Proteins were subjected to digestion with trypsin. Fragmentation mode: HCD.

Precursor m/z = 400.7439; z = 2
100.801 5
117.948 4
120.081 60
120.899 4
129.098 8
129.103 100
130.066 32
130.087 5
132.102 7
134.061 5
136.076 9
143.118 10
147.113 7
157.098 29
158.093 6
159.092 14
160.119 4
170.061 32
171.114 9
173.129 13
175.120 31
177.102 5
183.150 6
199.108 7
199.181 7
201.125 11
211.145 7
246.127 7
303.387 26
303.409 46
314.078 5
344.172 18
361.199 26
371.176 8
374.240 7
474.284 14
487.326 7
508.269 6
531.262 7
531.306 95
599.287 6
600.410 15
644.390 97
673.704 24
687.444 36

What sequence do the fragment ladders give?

The precursor sits at m/z 400.7439 with charge 2+, so the neutral mass is 799.473 Da.

Beginning at water plus a proton (19.018), read the y ions from the C-terminus:
y1 175.120: +156.102 = R
y2 361.199: +186.079 = W
y3 474.284: +113.085 = L/I
y4 531.306: +57.022 = G
y5 644.390: +113.084 = L/I
Going from the last y ion to the whole peptide (MH+): 156.09 = a gap (could be R, or G + V, in either order)

Result: [156.09]LGLWR, incomplete where a mass is shown. Leu and Ile weigh the same, so both are written L.

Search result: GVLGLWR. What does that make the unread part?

GV weighs 156.090, for the gap of 156.09.
Its calculated mass is 799.470 Da, and the precursor gives 799.473.

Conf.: confident, 99%
Peaks accounted for: 175.120: y1 +R, 361.199: y2 +W, 474.284: y3 +L, 531.306: y4 +G, 644.390: y5 +L, 157.098: b2 +GV, 158.093: y1-17, 344.172: y2-17, 129.103: a2, 143.118: int LG-28, 171.114: int LG, 159.092: imm. W